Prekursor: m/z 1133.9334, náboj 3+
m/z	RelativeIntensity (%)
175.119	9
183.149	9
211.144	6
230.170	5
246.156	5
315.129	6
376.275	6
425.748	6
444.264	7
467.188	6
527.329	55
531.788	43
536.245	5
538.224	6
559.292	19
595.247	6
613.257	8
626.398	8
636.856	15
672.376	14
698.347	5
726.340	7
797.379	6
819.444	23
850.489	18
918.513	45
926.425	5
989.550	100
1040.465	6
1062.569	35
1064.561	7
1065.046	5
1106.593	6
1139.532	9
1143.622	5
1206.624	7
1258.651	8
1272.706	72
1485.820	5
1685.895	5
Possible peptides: {"(+229.16)-VDDIFVAPGN(+0.98)GGTAGIAENVPIPDSHVPALAR": "95%"}
Mods: a TMT 6/10/11-plex tag on the N-terminus and deamidation on N10
Chemical formula: C148[13C]4H240N39[15N]O48
Monoisotopic mass: 3398.7673 Da
Bond coverage: 17 of 31
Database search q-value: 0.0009
From protein: Phosphoribosylamine--glycine ligase (purD, A0ABX6NHR4)
Location: 25-56
Protein's organism: Oceanidesulfovibrio marinus
Stretches of unproven order: V1-D2, P8-G9, G11-I16, A17-E18, N19-V20, P21-I22, P23-D24, S25-H26, P28-L30
Matched peaks:
y1	175.12
internal PI-28	183.15
internal PI	211.14
intact tag	230.17
y2	246.16
internal AEN	315.13
y8(2+)	425.75
b2	444.26
y5	527.33
y10(2+)	531.79
internal PDSHV	536.25
b3	559.29
y6	626.40
y12(2+)	636.86
b4	672.38
b5	819.44
y8	850.49
b6	918.51
b7	989.55
y10	1062.57
b9	1143.62
b10	1258.65
y12	1272.71
y14	1485.82
y16	1685.90

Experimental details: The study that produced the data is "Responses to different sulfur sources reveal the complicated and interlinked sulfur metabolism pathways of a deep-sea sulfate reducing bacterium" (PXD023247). Derived from Oceanidesulfovibrio marinus. The sample: run type: fraction series; strain: CS1; material: cells. Proteolysis: trypsin. For these measurements the instrument was Q Exactive Plus and fragmentation was done by HCD.